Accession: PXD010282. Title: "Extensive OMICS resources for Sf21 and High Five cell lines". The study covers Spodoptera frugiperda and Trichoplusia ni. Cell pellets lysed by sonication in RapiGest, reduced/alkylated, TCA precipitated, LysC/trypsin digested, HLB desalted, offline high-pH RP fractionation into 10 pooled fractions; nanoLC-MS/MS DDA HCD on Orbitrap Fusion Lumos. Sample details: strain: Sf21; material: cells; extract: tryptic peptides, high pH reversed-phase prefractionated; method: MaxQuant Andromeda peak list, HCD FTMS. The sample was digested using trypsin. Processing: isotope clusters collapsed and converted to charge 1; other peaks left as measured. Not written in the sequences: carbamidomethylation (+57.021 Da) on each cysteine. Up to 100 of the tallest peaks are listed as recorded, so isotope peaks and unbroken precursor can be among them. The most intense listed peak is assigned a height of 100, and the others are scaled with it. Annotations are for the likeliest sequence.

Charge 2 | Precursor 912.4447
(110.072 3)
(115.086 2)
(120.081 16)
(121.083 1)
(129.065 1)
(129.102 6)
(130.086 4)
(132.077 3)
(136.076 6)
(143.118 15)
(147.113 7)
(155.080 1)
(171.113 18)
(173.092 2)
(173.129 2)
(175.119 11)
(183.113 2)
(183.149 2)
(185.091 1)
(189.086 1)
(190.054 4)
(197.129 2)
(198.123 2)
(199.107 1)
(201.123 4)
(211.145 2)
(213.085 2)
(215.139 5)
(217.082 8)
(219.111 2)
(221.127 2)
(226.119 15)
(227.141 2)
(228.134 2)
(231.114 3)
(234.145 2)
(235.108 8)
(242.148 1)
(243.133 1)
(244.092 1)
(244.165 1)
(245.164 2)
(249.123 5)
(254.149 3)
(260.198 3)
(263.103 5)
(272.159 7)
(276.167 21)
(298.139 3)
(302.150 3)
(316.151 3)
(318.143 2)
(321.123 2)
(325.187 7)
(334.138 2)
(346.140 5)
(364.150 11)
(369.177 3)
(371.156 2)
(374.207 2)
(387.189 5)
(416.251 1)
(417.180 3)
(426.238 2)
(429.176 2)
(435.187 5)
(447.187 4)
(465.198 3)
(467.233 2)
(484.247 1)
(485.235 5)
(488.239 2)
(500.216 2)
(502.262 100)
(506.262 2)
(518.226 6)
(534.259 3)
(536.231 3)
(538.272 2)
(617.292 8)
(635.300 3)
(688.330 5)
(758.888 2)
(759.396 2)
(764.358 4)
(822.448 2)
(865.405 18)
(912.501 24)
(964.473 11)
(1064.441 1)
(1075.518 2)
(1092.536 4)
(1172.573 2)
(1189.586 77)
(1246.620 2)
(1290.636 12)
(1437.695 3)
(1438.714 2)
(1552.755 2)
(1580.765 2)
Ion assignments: 175.119 y(1) +R; 276.167 y(2) +T; 502.262 y(4) +PE; 617.292 y(5) +D; 764.358 y(6) +F; 865.405 y(7) +T; 964.473 y(8) +V; 1092.536 y(9) +Q; 1189.586 y(10) +P; 1290.636 y(11) +T; 1437.695 y(12) +F; 171.113 b(2) +AV; 272.159 b(3) +T; 387.189 b(4) +D; 534.259 b(5) +F; 635.300 b(6) +T; 484.247 y(4)-H2O; 485.235 y(4)-NH3; 1075.518 y(9)-NH3; 1172.573 y(10)-NH3; 254.149 b(3)-H2O; 369.177 b(4)-H2O; 143.118 a(2); 244.165 a(3); 506.262 a(5); 173.129 VT-CO internal; 183.113 VT-H2O internal; 189.086 TD-CO internal; 198.123 PQ-CO internal; 199.107 TP internal; 201.123 VT internal; 217.082 TD internal; 221.127 FT-CO internal; 226.119 PQ internal; 228.134 QV internal; 231.114 FT-H2O internal; 235.108 DF-CO internal; 249.123 FT internal; 263.103 DF internal; 298.139 VTD-H2O internal; 316.151 VTD internal; 325.187 PQV internal; 346.140 TDF-H2O internal; 364.150 TDF internal; 426.238 TPQV internal; 465.198 TDFT internal; 688.330 PQVTFD internal; 120.081 Imm-F; 121.083 Imm-F isotope
Candidate: AVTDFTPQVTFDPETR (99%)
Modified residues: none
Calculated mass: 1822.8737 Da
Backbone bonds with an ion: 13 of 15
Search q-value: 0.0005
Observed mass: 1822.875 Da
Residues whose order the peaks leave open: A1-V2, P13-E14